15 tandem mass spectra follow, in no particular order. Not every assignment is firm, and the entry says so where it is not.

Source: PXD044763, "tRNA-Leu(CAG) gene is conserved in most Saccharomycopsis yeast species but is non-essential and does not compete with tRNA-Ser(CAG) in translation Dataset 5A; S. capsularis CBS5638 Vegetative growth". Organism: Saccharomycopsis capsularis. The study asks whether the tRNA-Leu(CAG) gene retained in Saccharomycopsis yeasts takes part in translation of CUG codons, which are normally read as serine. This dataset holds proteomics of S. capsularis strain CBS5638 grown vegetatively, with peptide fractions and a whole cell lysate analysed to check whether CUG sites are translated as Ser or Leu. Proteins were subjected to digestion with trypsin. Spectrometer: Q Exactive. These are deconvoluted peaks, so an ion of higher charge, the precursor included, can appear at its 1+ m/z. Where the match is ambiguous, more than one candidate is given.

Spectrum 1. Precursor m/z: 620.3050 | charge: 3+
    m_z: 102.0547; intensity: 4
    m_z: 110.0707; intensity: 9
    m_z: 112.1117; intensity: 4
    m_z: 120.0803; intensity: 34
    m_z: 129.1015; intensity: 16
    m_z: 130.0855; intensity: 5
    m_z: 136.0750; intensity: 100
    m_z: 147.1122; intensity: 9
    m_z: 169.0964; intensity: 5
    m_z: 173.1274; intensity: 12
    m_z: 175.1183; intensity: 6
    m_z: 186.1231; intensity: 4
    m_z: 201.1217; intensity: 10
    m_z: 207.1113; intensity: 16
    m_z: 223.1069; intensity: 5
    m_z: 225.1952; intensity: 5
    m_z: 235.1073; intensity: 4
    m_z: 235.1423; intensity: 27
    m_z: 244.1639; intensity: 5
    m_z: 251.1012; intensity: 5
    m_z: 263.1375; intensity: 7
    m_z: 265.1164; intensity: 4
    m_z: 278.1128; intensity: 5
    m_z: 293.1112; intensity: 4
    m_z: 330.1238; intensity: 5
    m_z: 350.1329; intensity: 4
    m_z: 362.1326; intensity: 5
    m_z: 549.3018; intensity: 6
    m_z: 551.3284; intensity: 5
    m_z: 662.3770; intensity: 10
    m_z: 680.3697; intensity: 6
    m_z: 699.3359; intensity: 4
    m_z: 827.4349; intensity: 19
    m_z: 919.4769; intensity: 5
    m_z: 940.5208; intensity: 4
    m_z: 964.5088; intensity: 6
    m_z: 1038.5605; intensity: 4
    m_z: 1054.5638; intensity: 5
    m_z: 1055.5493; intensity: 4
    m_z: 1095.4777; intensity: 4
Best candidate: VYESYYNIFESFR[+14.0157]K [85%]
Molecular formula: C89H123N19O25; Bonds covered: 7 of 13; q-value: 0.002
Ions assigned: 102.0547 [immonium E] | 120.0803 [immonium F] | 129.1015 [y1-18] | 130.0855 [y1-17] | 136.0750 [immonium Y] | 147.1122 [y1] | 207.1113 [internal SF-28] | 223.1069 [internal SY-28] | 235.1073 [internal SF] | 235.1423 [a2] | 251.1012 [internal SY] | 263.1375 [b2] | 265.1164 [internal YE-28] | 278.1128 [internal YN] | 293.1112 [internal YE] | 551.3284 [y4] | 680.3697 [y5] | 827.4349 [y6] | 940.5208 [y7] | 1054.5638 [y8]

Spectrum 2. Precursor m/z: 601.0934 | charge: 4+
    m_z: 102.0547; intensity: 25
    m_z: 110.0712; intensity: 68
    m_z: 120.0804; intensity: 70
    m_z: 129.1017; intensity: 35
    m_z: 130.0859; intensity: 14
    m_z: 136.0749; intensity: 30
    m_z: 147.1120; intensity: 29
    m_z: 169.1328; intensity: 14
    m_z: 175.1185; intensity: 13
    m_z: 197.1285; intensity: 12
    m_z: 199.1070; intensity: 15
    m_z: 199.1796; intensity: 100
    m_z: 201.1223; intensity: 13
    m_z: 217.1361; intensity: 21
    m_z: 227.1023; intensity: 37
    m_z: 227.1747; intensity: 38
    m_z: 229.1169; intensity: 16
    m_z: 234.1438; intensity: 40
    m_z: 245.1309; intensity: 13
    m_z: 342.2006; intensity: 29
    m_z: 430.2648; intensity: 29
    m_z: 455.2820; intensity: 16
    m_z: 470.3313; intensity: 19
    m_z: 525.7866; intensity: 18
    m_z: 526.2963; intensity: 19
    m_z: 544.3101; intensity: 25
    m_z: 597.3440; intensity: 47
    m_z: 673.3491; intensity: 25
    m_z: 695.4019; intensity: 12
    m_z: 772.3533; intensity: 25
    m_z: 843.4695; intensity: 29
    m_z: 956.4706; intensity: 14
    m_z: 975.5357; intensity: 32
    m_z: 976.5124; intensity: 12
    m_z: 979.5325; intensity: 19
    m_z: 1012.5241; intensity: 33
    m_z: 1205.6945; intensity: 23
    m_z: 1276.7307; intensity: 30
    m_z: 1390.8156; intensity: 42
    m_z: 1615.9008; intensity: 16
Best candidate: none found

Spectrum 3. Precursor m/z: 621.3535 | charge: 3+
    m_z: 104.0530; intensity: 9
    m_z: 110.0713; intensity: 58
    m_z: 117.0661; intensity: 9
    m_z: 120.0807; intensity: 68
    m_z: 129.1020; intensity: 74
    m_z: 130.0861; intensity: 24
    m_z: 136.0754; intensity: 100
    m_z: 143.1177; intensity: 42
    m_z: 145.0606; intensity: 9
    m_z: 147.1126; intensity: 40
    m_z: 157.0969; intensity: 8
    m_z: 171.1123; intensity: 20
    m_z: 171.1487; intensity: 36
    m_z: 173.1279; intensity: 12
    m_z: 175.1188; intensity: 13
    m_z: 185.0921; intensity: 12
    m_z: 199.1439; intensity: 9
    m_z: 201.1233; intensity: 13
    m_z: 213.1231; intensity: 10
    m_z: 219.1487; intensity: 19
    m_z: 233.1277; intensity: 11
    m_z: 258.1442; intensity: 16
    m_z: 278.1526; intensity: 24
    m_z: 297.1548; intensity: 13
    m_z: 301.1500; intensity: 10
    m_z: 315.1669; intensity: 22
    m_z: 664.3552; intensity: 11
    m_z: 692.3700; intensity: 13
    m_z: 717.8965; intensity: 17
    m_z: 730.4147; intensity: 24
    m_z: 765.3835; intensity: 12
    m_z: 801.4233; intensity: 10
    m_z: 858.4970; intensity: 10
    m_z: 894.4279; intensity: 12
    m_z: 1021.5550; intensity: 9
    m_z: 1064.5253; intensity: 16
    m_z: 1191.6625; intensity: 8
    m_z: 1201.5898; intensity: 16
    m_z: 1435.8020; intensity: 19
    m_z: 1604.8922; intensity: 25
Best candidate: unassigned

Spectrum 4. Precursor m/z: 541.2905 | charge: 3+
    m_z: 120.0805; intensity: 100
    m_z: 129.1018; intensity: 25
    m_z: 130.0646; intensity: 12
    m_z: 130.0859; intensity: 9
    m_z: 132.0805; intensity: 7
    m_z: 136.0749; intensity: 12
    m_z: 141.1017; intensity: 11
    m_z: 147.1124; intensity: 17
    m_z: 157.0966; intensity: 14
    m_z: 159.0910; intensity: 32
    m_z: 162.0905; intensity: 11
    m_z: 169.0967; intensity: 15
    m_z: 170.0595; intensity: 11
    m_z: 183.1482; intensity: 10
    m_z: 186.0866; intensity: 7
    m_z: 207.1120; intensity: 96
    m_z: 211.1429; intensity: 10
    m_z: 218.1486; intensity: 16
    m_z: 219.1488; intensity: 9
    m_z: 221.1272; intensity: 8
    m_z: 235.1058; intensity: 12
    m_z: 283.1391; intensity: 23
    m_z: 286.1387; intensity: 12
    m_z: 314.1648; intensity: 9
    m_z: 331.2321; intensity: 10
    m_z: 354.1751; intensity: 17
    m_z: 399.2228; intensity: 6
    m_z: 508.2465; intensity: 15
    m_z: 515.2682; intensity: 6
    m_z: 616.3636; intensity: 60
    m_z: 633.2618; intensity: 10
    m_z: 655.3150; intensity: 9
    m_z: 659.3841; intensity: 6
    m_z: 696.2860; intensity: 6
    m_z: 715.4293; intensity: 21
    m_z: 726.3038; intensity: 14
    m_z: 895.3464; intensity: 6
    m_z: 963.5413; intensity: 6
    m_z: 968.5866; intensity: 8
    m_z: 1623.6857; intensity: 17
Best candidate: no reliable match

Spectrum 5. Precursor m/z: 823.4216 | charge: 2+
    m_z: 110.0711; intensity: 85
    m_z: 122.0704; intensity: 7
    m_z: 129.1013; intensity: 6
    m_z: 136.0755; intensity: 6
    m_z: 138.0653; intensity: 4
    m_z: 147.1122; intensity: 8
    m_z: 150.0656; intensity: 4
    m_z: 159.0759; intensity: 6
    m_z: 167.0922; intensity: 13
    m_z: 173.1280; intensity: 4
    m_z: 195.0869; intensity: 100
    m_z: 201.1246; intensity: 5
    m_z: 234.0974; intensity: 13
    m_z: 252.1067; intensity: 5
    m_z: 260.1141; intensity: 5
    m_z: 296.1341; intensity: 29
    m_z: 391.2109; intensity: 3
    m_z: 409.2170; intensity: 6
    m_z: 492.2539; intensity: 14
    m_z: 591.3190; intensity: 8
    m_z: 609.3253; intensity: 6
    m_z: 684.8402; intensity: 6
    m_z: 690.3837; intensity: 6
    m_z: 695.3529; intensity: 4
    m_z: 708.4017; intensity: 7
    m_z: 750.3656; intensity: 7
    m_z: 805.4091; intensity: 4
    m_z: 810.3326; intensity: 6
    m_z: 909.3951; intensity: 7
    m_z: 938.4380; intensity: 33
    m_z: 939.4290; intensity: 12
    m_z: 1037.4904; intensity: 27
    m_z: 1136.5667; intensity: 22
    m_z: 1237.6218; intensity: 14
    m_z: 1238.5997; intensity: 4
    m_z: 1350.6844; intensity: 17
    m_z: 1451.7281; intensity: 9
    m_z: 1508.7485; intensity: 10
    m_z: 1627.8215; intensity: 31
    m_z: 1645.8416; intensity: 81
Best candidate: HGTLTVVPYRD[+14.0157]DMK [35%] / HGTLTVVPYRDD[+14.0157]MK [35%] / HGTLTVVPYR[+14.0157]DDMK [20%]
Ions assigned (top candidate): 110.0711 [immonium H] | 129.1013 [y1-18] | 136.0755 [immonium Y] | 147.1122 [y1] | 159.0759 [internal GT] | 167.0922 [a2] | 195.0869 [b2] | 296.1341 [b3] | 391.2109 [b4-18] | 409.2170 [b4] | 492.2539 [b5-18] | 591.3190 [b6-18] | 609.3253 [b6] | 684.8402 [b12^2+] | 690.3837 [b7-18] | 708.4017 [b7] | 750.3656 [b13^2+] | 938.4380 [y7] | 1037.4904 [y8] | 1136.5667 [y9] | 1237.6218 [y10] | 1350.6844 [y11] | 1451.7281 [y12] | 1508.7485 [y13]

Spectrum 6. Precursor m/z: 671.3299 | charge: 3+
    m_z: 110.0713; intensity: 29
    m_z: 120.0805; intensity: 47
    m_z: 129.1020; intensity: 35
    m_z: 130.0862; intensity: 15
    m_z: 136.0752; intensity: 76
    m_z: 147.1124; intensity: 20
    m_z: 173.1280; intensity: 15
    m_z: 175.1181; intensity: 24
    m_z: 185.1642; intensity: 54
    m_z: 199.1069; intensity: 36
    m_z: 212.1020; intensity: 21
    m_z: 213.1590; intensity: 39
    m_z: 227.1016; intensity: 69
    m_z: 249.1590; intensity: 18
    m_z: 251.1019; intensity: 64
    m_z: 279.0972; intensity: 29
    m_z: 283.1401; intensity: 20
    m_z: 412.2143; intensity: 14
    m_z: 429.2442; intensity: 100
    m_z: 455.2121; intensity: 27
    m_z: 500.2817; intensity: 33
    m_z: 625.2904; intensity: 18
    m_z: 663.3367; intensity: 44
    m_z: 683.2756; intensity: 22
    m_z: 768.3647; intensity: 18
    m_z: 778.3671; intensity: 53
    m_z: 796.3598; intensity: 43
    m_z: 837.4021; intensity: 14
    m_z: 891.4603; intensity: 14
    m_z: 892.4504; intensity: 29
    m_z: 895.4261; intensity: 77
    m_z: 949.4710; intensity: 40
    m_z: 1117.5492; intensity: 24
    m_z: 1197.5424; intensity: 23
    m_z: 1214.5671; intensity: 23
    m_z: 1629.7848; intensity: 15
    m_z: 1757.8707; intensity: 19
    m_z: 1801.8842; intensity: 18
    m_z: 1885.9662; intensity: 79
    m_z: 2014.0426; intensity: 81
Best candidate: SLAHDKDYLSKD[+14.0157]EWYK [10%] / SLAHD[+14.0157]KDYLSKDEWYK [10%] / SLAHDKD[+14.0157]YLSKDEWYK [10%]
Ions assigned (top candidate): 110.0713 [immonium H] | 129.1020 [y1-18] | 130.0862 [y1-17] | 136.0752 [immonium Y] | 147.1124 [y1] | 173.1280 [a2] | 625.2904 [y4]

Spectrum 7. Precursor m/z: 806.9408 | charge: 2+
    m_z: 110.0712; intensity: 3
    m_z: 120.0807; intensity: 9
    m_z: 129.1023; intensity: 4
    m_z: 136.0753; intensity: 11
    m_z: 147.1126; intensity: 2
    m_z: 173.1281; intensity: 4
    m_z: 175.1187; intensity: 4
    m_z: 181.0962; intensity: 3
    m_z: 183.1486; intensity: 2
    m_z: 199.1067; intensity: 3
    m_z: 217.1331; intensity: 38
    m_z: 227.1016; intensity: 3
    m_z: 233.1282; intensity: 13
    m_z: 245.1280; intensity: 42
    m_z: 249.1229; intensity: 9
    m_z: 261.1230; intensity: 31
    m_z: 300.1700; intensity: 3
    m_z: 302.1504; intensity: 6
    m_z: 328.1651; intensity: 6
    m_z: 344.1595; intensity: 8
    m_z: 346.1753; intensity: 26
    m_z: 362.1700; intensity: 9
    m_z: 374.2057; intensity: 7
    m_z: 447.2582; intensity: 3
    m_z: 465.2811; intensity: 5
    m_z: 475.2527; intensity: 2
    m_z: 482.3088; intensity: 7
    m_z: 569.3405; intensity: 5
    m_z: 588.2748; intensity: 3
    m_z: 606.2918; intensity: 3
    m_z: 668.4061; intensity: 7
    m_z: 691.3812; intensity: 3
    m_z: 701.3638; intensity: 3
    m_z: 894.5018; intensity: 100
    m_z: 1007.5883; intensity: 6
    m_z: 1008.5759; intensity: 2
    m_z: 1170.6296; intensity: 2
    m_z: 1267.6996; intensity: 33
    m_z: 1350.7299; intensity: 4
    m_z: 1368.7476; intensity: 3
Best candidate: PFTPYVPEVTPPLR [90%]
Molecular formula: C78H117N17O20; Bonds covered: 5 of 13; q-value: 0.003
Ions assigned: 120.0807 [immonium F] | 136.0753 [immonium Y] | 175.1187 [y1] | 181.0962 [internal TP-18] | 199.1067 [internal TP] | 217.1331 [a2] | 227.1016 [internal PE] | 233.1282 [internal PY-28] | 245.1280 [b2] | 249.1229 [internal FT] | 261.1230 [internal PY] | 328.1651 [b3-18] | 344.1595 [internal TPY-18] | 346.1753 [b3] | 362.1700 [internal TPY] | 465.2811 [y4-17] | 482.3088 [y4] | 588.2748 [b5-18] | 606.2918 [b5] | 1007.5883 [y9] | 1267.6996 [y11] | 1350.7299 [y12-18] | 1368.7476 [y12]

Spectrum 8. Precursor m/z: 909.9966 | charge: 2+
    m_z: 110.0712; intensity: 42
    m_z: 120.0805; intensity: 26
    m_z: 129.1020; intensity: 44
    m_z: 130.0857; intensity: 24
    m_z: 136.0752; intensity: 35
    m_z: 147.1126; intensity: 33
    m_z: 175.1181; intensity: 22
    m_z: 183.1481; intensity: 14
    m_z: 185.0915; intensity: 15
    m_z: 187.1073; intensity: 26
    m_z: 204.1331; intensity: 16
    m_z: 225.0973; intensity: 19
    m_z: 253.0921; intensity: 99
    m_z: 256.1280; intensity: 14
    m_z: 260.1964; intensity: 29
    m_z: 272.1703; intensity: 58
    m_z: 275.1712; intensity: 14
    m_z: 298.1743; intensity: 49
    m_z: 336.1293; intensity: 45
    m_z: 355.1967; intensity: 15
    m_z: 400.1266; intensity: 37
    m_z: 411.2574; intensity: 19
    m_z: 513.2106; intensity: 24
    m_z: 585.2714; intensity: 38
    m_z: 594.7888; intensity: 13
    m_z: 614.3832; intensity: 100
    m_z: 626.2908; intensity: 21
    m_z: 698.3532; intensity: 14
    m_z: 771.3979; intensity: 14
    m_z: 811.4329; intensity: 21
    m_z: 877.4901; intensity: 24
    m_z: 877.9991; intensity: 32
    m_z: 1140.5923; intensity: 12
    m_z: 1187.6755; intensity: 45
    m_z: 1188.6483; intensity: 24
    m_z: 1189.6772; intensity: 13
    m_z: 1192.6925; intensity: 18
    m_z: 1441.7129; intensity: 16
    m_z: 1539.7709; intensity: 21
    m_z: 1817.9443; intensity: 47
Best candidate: DHM[+15.9949]LLQLSHLPASVLK picked at isotope +1 [65%]
Ions assigned: 110.0712 [immonium H] | 129.1020 [y1-18] | 130.0857 [y1-17] | 147.1126 [y1] | 225.0973 [a2] | 253.0921 [b2] | 256.1280 [internal PAS] | 260.1964 [y2] | 336.1293 [b3-64] | 355.1967 [internal PASV] | 400.1266 [b3] | 513.2106 [b4] | 614.3832 [y6] | 626.2908 [b5] | 771.3979 [b14-17^2+] | 1192.6925 [y11] | 1441.7129 [b13-18]

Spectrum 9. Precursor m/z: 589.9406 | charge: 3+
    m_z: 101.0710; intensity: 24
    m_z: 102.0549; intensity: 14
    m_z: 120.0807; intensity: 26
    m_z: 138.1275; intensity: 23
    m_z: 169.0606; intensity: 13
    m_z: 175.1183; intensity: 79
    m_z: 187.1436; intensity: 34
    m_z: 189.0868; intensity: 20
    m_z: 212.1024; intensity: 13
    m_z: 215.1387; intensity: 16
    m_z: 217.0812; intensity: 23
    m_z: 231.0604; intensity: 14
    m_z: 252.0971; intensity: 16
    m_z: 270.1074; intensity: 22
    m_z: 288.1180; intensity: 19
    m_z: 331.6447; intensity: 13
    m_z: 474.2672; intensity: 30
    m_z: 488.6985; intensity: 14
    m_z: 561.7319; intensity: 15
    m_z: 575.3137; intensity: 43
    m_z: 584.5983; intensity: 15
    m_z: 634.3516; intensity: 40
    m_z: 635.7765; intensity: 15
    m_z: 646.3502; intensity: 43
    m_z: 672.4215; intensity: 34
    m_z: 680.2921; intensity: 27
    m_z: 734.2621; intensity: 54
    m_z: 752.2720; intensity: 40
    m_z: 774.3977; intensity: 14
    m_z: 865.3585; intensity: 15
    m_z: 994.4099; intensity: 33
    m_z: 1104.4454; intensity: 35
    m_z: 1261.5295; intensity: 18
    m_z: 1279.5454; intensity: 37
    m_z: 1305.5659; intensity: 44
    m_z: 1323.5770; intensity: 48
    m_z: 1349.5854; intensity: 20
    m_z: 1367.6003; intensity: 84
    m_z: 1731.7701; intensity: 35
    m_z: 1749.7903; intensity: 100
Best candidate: EGTIPTDLEQATGLER, carrying a calcium ion in place of two protons (+37.947 Da) at an undetermined site [90%]
Ions assigned: 101.0710 [immonium Q] | 102.0549 [a1] | 169.0606 [b2-18] | 175.1183 [y1] | 187.1436 [internal TI-28] | 215.1387 [internal TI] | 270.1074 [b3-18] | 288.1180 [b3] | 474.2672 [y4] | 575.3137 [y5] | 635.7765 [y11^2+] | 646.3502 [y6] | 734.2621 [b7-18] | 752.2720 [b7] | 774.3977 [y7] | 865.3585 [b8] | 994.4099 [b9] | 1104.4454 [b10-18] | 1349.5854 [y12-18] | 1367.6003 [y12]

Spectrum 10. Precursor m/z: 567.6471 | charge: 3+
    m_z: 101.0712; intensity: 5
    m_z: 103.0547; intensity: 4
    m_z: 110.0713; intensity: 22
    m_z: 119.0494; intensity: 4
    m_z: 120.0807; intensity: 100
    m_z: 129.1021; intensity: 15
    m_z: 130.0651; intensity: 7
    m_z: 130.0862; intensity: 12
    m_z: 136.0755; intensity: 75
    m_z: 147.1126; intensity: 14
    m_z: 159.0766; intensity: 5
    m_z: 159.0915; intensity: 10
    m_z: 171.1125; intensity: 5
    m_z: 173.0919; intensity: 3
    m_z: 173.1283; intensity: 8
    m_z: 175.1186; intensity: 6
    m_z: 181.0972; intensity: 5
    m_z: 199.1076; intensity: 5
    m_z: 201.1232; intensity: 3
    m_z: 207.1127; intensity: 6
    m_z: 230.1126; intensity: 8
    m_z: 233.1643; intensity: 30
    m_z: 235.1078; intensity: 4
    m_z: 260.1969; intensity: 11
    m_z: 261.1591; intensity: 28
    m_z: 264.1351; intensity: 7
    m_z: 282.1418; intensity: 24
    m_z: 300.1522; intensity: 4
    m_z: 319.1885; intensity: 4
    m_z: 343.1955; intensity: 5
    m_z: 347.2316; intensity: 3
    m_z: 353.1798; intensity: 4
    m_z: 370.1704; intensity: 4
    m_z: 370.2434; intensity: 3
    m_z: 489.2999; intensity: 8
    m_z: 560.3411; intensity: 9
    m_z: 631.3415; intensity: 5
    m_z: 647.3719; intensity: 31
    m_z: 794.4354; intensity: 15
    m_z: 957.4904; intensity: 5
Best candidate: FLIPTTAYFSATQLK [99%]
Molecular formula: C82H125N17O22; Bonds covered: 8 of 14; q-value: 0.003; Specificity: one end was not made by the enzyme
Ions assigned: 101.0712 [immonium Q] | 120.0807 [immonium F] | 129.1021 [y1-18] | 130.0862 [y1-17] | 136.0755 [immonium Y] | 147.1126 [y1] | 159.0766 [internal SA] | 171.1125 [internal PT-28] | 173.0919 [internal TA] | 181.0972 [internal PT-18] | 199.1076 [internal PT] | 207.1127 [internal AY-28] | 230.1126 [internal TQ] | 233.1643 [a2] | 235.1078 [internal AY] | 260.1969 [y2] | 261.1591 [b2] | 282.1418 [internal PTT-18] | 300.1522 [internal PTT] | 343.1955 [internal TQL] | 370.2434 [y3-18] | 489.2999 [y4] | 560.3411 [y5] | 647.3719 [y6] | 794.4354 [y7] | 957.4904 [y8]

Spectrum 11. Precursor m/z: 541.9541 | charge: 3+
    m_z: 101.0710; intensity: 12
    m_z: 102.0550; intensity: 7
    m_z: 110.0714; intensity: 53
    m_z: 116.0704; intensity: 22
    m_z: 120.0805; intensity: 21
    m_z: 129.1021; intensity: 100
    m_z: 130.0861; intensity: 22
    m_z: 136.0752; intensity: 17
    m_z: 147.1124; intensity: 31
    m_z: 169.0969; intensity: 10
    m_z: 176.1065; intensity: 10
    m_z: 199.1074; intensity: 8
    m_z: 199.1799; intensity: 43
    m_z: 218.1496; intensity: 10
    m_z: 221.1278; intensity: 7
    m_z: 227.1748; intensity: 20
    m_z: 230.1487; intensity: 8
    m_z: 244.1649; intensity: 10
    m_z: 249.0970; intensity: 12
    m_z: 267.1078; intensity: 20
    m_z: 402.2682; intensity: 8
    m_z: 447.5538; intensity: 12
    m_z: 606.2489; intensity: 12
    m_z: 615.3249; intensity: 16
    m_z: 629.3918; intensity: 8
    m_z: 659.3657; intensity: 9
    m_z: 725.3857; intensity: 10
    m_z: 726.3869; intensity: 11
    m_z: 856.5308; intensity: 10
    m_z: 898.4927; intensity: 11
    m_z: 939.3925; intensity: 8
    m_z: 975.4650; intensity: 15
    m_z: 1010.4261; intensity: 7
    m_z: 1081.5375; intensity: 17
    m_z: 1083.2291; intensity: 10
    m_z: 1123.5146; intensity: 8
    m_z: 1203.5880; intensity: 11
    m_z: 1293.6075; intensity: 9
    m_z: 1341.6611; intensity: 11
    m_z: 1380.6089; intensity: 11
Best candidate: LGIHEDATNRN[+0.9840]ALAK [65%] / LGIHEDATN[+0.9840]RNALAK [15%]
Ions assigned (top candidate): 102.0550 [immonium E] | 110.0714 [immonium H] | 129.1021 [y1-18] | 130.0861 [y1-17] | 147.1124 [y1] | 218.1496 [y2] | 402.2682 [y4] | 447.5538 [y12^3+] | 1203.5880 [y11] | 1293.6075 [b12]

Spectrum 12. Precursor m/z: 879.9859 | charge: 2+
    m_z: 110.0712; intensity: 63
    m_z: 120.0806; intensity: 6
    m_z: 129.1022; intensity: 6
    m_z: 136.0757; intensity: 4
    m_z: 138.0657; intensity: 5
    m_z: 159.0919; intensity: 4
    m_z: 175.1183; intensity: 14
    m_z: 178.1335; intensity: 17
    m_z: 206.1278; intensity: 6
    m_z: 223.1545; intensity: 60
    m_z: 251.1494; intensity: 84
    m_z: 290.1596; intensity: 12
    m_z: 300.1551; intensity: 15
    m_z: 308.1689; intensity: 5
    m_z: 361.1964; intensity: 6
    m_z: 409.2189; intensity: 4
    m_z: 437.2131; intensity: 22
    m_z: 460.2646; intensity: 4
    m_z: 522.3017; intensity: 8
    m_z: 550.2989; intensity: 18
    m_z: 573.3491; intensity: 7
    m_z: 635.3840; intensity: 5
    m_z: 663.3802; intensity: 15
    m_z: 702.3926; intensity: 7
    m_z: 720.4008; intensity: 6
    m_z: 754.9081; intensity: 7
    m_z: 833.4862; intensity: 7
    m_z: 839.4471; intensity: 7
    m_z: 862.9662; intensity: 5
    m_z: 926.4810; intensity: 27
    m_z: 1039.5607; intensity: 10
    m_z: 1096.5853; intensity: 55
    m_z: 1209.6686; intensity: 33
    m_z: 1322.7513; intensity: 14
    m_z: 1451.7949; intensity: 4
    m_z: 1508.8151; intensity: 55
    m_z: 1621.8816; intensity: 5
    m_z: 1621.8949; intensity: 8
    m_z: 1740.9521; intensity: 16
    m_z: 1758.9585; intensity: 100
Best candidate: none found

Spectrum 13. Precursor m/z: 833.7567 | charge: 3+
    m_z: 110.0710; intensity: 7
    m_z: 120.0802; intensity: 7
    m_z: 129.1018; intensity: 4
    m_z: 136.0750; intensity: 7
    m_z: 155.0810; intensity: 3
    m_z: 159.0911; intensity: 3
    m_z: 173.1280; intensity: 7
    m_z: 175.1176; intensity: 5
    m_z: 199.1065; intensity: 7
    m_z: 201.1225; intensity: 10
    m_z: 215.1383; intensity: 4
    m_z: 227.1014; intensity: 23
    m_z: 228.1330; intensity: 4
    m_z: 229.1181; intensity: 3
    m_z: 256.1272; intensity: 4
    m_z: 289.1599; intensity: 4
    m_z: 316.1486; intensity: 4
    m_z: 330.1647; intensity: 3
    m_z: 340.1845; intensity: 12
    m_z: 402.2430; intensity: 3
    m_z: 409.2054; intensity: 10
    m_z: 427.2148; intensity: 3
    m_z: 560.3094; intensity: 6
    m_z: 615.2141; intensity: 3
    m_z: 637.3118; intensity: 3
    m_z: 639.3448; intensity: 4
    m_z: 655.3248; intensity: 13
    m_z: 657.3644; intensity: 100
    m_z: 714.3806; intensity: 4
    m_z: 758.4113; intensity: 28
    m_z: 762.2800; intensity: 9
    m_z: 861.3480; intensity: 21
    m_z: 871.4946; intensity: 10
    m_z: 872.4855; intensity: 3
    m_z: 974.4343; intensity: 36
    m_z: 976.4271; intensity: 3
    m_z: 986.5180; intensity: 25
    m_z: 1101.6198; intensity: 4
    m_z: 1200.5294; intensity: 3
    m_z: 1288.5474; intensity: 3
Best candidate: SETC[+57.0215]HLVVPELNMDLTPGTLGGR picked at isotope +3 [85%]
Molecular formula: C105H174N30O36S2; Bonds covered: 9 of 22
Ions assigned: 110.0710 [immonium H] | 155.0810 [internal PG] | 175.1176 [y1] | 199.1065 [internal TP] | 201.1225 [internal DL-28] | 215.1383 [internal LT] | 227.1014 [internal PE] | 228.1330 [internal LN] | 229.1181 [internal DL] | 256.1272 [internal TPG] | 289.1599 [y3] | 330.1647 [internal DLT] | 340.1845 [internal PEL] | 402.2430 [y4] | 427.2148 [internal DLTP] | 560.3094 [y6] | 615.2141 [b5] | 657.3644 [y7] | 758.4113 [y8] | 871.4946 [y9] | 986.5180 [y10]

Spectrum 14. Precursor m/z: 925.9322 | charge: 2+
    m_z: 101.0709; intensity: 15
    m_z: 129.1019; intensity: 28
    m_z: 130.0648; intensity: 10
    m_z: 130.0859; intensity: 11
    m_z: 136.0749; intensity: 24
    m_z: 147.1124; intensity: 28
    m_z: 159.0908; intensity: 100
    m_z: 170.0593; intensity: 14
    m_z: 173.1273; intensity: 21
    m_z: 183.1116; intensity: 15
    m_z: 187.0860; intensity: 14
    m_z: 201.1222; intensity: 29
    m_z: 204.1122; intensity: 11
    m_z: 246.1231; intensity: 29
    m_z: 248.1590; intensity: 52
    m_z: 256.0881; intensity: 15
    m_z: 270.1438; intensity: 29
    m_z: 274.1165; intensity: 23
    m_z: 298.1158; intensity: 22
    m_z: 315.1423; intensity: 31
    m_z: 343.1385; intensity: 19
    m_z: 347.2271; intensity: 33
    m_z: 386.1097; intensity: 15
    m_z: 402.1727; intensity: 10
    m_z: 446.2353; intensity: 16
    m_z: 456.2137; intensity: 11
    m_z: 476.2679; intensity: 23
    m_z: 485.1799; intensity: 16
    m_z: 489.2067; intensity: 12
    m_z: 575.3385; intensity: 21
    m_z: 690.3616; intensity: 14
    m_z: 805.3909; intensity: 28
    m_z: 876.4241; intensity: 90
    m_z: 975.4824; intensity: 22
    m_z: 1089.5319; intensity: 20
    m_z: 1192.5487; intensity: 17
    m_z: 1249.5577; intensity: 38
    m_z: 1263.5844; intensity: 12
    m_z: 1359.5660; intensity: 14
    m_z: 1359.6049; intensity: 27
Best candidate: unidentified

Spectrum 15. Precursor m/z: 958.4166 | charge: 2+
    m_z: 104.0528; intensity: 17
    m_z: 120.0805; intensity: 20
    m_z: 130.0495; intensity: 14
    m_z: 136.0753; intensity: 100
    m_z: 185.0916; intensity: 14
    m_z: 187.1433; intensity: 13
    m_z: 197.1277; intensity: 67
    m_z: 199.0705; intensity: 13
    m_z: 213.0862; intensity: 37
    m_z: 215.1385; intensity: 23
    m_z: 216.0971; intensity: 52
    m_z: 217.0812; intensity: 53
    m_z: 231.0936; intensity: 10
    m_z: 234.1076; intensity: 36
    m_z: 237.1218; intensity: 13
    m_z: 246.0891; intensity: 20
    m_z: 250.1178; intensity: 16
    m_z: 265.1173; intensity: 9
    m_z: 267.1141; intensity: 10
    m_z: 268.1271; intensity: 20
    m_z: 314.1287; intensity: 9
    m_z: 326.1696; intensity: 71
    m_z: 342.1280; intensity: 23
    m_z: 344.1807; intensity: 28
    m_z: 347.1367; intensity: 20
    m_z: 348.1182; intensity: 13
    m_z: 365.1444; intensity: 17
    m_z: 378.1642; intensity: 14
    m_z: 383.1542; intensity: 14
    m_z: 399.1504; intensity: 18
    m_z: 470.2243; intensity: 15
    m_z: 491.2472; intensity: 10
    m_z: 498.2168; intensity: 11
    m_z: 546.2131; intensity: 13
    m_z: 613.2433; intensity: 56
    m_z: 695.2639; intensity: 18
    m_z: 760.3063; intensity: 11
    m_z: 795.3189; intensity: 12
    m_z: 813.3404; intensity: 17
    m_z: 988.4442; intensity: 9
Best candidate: no confident match